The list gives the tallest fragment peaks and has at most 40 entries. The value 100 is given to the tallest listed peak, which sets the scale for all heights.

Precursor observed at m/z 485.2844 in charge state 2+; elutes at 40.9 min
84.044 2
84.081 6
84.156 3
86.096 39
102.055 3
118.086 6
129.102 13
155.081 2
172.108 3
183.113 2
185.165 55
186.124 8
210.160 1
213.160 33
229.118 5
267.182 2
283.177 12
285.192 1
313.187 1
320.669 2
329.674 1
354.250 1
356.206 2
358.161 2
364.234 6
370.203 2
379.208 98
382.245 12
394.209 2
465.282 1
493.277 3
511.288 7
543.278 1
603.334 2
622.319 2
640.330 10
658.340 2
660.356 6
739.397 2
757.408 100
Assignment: VIPGKVEEV 0.99
Theoretical neutral mass: 968.5542 Da
Bonds covered: 4 of 8
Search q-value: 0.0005
From protein: Histone-arginine methyltransferase CARM1 (CARM1, Q86X55)
Position in protein: 237-245
Interpreted peaks: {"E-H2O immonium": 84.044, "K-NH3 immonium": 84.081, "L/I immonium": 86.096, "E immonium": 102.055, "y1": 118.086, "int PG": 155.081, "a2": 185.165, "int GK": 186.124, "b2": 213.160, "y2-H2O": 229.118, "int PGK": 283.177, "int GKV": 285.192, "y3-H2O": 358.161, "y7-H2O(2+)": 370.203, "y7(2+)": 379.208, "int PGKV": 382.245, "int PGKVE": 511.288, "y5": 603.334, "int PGKVEE": 640.330, "y6": 660.356, "y7-H2O": 739.397, "y7": 757.408}

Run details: The sample is from Homo sapiens. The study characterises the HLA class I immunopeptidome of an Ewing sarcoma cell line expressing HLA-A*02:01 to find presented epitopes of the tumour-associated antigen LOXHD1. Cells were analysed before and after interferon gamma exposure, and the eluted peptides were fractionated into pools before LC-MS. Experimental condition: run type: fraction series; strain: SK-N-MC expressing HLA-A*02:01; material: cells; health: Ewing sarcoma; treatment: interferon gamma; dose: 100 IU/mL; time: 24 h; extract: HLA class I peptides (bb7.2 immunoprecipitation); fraction: 3. No protease was added before measurement. Note that the data were acquired on Orbitrap Fusion with HCD fragmentation.